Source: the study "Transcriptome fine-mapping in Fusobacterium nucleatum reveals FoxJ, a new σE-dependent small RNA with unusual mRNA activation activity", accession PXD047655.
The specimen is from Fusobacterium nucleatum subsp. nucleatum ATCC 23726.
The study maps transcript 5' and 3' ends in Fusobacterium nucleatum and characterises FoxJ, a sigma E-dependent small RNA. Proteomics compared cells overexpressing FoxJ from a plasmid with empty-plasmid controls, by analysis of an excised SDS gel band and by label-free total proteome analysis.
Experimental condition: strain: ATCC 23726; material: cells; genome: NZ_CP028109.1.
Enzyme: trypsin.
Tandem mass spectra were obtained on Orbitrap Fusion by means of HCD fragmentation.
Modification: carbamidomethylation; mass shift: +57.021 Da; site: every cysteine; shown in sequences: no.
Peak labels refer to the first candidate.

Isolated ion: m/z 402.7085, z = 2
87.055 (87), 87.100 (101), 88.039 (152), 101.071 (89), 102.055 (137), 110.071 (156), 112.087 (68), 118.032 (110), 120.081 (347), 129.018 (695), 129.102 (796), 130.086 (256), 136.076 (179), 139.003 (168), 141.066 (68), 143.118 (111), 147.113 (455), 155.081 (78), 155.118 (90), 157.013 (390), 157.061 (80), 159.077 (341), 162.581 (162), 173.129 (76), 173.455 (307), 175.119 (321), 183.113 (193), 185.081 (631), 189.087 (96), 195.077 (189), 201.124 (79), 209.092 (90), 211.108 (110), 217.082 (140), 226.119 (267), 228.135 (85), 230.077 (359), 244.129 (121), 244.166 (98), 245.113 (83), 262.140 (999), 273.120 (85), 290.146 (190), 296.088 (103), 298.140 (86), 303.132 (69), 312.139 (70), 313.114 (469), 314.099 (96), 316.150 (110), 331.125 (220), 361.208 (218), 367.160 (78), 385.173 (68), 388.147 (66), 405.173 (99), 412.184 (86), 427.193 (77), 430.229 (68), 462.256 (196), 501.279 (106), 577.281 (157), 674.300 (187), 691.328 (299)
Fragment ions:
* 147.11 = y1+
* 262.14 = y2+
* 361.21 = y3+
* 462.26 = y4+
* 577.28 = y5+
* 691.33 = y6+
* 228.14 = b2+
* 129.10 = y1-H2O+
* 130.09 = y1-NH3+
* 244.13 = y2-H2O+
* 245.11 = y2-NH3+
* 674.30 = y6-NH3+
* 211.11 = b2-NH3+
* 298.14 = internal DTV-H2O
* 313.11 = internal NDT-H2O
* 316.15 = internal DTV
* 331.13 = internal NDT
* 87.06 = imm N
* 88.04 = imm D
Possible identities:
1. INDTVDK, 99%
Modifications: none
Formula: C33H57N9O14
Theoretical neutral mass: 803.4025 Da
Bond coverage: 6 of 6
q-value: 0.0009
Protein's organism: Fusobacterium nucleatum
Observed mass: 803.402 Da